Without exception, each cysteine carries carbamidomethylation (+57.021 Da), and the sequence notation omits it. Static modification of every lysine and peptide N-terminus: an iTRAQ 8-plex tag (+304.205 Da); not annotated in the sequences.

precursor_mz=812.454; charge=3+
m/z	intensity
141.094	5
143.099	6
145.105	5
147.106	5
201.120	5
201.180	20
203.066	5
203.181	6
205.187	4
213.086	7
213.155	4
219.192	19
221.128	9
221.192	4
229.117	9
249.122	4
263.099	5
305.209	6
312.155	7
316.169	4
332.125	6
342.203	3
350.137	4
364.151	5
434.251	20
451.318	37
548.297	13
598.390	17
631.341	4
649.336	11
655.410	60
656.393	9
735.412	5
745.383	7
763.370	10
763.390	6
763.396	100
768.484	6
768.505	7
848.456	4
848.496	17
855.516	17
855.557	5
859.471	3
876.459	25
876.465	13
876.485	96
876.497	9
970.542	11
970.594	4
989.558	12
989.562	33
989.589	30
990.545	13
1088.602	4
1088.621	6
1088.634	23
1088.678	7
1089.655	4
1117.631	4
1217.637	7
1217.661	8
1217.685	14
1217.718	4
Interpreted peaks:
y1 +K	451.32
y2 +F	598.39
y3 +G	655.41
y4 +L	768.48
y5 +S	855.52
y6 +D	970.54
y7 +F	1117.63
b1 +E	434.25
b2 +N	548.30
b3 +T	649.34
b4 +N	763.39
b5 +I	876.47
b6 +I	989.56
b7 +V	1088.62
b8 +E	1217.66
b3-H2O	631.34
b4-H2O	745.38
internal IVE	342.20
internal TFD	364.15
intact tag	305.21
Proposed sequence: ENTNIIVETFDSLGFK
Confidence in the match: 0.99
PTMs: only the fixed ones | Formula: C96[13C]14H175N25[15N]2O34 | Intensity explained: 32% | Bond coverage: 15 of 15 | Order not shown by the fragments: none

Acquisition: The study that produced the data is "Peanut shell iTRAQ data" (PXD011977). Source organism: Arachis hypogaea. Sample conditions: run type: fraction series; material: shell; extract: high-pH reversed-phase peptide fraction; itraq channels: mixed treatment conditions. Protein cleavage by trypsin. Data acquired on TripleTOF 5600.